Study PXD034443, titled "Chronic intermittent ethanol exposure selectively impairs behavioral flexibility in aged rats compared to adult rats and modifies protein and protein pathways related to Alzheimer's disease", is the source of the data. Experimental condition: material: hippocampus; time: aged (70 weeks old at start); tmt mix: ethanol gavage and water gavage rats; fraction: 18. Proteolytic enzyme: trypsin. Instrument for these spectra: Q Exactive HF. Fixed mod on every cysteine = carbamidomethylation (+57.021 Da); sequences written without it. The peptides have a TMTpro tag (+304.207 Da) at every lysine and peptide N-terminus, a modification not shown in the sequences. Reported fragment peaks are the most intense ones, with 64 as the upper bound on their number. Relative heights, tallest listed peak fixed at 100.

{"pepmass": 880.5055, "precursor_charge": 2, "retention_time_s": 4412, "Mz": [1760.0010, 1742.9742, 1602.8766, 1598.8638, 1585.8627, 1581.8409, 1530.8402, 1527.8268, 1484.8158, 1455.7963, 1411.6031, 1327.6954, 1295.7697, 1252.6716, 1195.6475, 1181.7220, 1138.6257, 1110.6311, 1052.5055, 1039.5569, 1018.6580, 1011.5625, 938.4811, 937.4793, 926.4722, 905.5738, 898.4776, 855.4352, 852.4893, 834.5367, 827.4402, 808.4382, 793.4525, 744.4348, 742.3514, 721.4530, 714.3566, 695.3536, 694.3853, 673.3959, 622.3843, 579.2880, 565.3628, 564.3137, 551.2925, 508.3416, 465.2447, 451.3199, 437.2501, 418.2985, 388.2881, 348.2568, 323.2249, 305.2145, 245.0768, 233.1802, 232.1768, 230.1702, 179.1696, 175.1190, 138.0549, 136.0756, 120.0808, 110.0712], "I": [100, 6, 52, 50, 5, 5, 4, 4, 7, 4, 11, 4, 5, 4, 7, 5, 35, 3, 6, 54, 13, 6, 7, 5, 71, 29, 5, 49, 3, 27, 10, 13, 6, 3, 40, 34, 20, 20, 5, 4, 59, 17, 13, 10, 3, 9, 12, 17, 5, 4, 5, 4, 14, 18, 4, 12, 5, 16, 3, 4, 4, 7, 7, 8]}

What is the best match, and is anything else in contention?
CNYLALVGGGK
Chance of being right: 99%

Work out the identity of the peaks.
{"451.3199": "y1", "508.3416": "y2", "565.3628": "y3", "622.3843": "y4", "721.4530": "y5", "834.5367": "y6", "905.5738": "y7", "1018.6580": "y8", "1181.7220": "y9", "1295.7697": "y10", "465.2447": "b1", "579.2880": "b2", "742.3514": "b3", "855.4352": "b4", "926.4722": "b5", "1039.5569": "b6", "1138.6257": "b7", "1195.6475": "b8", "1252.6716": "b9", "437.2501": "a1", "551.2925": "a2", "714.3566": "a3", "827.4402": "a4", "898.4776": "a5", "1011.5625": "a6", "1110.6311": "a7", "1760.0010": "precursor", "136.0756": "Imm-Y", "305.2145": "cleaved tag"}

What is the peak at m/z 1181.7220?
m/z 1181.7220 is assigned as y9, that is, the last 9 residues (YLALVGGGK), charge 1+.

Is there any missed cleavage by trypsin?
The peptide contains none.